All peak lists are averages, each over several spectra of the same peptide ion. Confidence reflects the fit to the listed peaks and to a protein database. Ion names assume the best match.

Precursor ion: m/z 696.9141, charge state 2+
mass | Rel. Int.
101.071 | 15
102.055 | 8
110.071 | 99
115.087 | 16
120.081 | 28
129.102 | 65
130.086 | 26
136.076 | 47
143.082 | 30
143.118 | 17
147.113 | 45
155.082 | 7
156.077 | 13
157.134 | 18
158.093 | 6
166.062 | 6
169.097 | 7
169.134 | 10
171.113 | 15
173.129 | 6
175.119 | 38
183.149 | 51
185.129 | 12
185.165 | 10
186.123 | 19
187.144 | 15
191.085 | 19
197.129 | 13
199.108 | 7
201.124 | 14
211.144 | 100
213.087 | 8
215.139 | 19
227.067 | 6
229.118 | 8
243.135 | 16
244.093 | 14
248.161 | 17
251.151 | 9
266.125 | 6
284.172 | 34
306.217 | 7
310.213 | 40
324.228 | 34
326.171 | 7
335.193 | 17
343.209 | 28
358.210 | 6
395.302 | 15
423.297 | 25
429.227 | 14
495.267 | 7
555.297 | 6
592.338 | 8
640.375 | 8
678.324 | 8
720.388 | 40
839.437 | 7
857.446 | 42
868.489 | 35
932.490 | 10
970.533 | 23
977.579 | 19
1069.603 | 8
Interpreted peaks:
- 211.144: b2
- 110.071: H immonium
- 129.102: y1-H2O
- 183.149: a2
- 147.113: y1
- 857.446: y9
- 720.388: y8
- 310.213: internal PLV
- 324.228: b3
- 130.086: y1-NH3
- 423.297: b4
- 970.533: y10
- 143.118: internal GL-CO
- 335.193: y3
- 248.161: y2
- 171.113: internal GL
- 395.302: a4
- 201.124: internal LS
- 429.227: y9++
- 251.151: internal LH
- 640.375: y13++
- 1069.603: y11
- 839.437: y9-H2O
- 306.217: b3-H2O
- 173.129: internal LS-CO
- 266.125: internal HGA
Call: LPLVLHGASGLSTK
Posterior probability: 0.99
Close rivals: nothing close
Modified residues: none
Elemental formula: C63H109N17O18
Taxon: Escherichia coli

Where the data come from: organism=Escherichia coli. Fragmented by HCD.